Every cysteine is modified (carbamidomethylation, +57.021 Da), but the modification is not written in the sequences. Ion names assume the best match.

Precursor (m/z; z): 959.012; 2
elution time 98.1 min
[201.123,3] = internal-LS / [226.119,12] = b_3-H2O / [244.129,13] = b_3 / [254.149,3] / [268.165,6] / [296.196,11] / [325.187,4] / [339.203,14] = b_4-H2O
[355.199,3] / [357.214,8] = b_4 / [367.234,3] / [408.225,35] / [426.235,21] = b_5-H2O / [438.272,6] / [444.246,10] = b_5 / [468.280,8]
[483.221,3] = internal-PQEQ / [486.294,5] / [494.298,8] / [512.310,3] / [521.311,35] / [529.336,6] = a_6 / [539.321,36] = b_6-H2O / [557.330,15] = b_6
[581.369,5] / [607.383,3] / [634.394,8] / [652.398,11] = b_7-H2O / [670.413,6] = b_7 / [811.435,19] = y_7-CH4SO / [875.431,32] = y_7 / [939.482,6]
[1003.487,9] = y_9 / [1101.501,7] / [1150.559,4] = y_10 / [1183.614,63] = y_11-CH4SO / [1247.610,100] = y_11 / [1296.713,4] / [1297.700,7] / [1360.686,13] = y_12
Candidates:
* AATLSLLPFGAPQEQM(ox)VK (probable, 90%)
Mods: oxidation on M16
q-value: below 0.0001

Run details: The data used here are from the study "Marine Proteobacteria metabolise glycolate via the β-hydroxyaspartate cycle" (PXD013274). The biological source of the sample is Paracoccus denitrificans PD1222. Experimental condition: strain: PD1222; material: cells; time: mid-exponential phase; extract: SDS lysate, tryptic peptides (SP3). Cleavage enzyme: trypsin. The instrument in this experiment was Q Exactive.